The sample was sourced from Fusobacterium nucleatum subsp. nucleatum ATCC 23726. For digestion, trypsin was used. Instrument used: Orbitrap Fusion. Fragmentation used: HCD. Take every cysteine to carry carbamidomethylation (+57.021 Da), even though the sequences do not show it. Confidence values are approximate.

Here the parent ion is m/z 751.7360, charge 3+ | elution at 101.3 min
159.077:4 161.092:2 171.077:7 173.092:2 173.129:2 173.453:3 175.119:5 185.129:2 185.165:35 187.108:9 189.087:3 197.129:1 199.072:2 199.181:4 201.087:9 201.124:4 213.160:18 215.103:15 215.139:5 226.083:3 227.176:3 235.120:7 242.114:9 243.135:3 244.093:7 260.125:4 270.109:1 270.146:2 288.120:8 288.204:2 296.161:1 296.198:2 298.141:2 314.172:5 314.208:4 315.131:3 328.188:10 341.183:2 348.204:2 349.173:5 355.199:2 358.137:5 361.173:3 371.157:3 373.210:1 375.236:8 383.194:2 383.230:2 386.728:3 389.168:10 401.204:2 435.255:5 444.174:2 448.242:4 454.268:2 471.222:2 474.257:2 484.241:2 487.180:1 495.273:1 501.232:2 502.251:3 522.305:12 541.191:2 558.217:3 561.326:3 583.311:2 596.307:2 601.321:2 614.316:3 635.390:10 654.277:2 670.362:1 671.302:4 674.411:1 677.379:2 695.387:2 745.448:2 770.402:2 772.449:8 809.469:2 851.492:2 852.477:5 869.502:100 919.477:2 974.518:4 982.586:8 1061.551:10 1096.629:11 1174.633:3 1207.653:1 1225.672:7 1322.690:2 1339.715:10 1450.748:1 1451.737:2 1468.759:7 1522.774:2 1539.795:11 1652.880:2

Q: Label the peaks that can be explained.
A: {"175.119": "y1", "288.204": "y2", "375.236": "y3", "522.305": "y4", "635.390": "y5", "772.449": "y6", "386.728": "y6(2+)", "869.502": "y7", "435.255": "y7(2+)", "982.586": "y8", "1096.629": "y9", "1225.672": "y10", "1339.715": "y11", "670.362": "y11(2+)", "1468.759": "y12", "1539.795": "y13", "770.402": "y13(2+)", "1652.880": "y14", "213.160": "b2", "314.208": "b3", "601.321": "b6", "851.492": "y7-H2O", "852.477": "y7-NH3", "1207.653": "y10-H2O", "1322.690": "y11-NH3", "1450.748": "y12-H2O", "1451.737": "y12-NH3", "1522.774": "y13-NH3", "1061.551": "y19-H2O(2+)", "296.198": "b3-H2O", "383.230": "b4-H2O", "454.268": "b5-H2O", "583.311": "b6-H2O", "185.165": "a2", "159.077": "int. SA", "161.092": "int. TS-CO", "171.077": "int. TS-H2O", "173.092": "int. AE-CO", "173.129": "int. VT-CO", "185.129": "int. IA", "189.087": "int. TS", "201.087": "int. AE", "201.124": "int. VT", "215.139": "int. EI-CO", "226.083": "int. EN-H2O", "235.120": "int. PH", "242.114": "int. TSA-H2O", "243.135": "int. EI", "244.093": "int. EN", "260.125": "int. TSA", "270.109": "int. SAE-H2O", "288.120": "int. SAE", "296.161": "int. AEI-H2O", "314.172": "int. AEI", "315.131": "int. AEN", "348.204": "int. IPH", "358.137": "int. NEN", "389.168": "int. TSAE", "401.204": "int. SAEI", "444.174": "int. AENE", "471.222": "int. NENI", "487.180": "int. ENEN", "495.273": "int. PHLF", "695.387": "int. PHLFSI"}

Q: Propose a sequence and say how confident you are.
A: IVTSAEIAENENIPHLFSIR
Assignment confidence: 99%
Likely co-fragmented peptide: DVLLSGGDALLVSDK (2+, m/z 751.41): b2 215.103, b3 328.188, y3 349.173, y4 448.242, y5 561.326, y6 674.411, y7 745.448, y10 974.518, y12 1174.633